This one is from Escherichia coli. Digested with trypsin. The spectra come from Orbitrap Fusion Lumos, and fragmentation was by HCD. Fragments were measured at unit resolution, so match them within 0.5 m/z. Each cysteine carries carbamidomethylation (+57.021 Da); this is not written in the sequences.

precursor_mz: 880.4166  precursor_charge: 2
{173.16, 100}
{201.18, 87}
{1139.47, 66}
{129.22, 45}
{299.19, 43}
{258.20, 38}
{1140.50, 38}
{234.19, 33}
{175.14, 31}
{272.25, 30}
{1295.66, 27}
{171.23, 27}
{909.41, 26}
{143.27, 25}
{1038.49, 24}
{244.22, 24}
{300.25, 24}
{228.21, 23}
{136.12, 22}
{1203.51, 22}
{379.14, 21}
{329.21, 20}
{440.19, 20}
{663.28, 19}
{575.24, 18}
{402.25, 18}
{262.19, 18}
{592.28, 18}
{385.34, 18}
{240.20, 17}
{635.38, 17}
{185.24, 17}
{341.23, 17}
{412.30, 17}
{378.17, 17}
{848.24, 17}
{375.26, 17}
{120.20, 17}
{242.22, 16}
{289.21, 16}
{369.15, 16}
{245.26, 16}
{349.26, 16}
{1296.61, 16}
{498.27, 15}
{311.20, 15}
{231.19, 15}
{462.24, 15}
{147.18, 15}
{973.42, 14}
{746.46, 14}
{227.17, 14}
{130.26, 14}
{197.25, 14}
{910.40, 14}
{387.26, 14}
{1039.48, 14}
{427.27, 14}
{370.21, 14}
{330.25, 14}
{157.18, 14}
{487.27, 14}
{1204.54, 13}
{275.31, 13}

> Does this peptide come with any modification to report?
Yep: oxidation on M10 and oxidation to kynurenine on W12.

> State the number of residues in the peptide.
15 residues long.

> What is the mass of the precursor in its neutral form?
With 1.00728 as the proton mass, (m/z − 1.00728) × 2 = 1758.819 Da.

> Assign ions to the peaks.
y1 = 175.14, y2 = 289.21, y3 = 402.25, y4 = 592.28, y5 = 663.28, y7 = 973.42, y7(2+) = 487.27, y9 = 1203.51, b2 = 201.18, b3 = 272.25, y1-H2O = 157.18, y4-NH3 = 575.24, b5-H2O = 440.19, a2 = 173.16, a3 = 244.22, Y immonium = 136.12, y9 isotope = 1204.54

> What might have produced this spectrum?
{"TVAEGVTEYM(ox)AW(kyn)LNR": 0.90}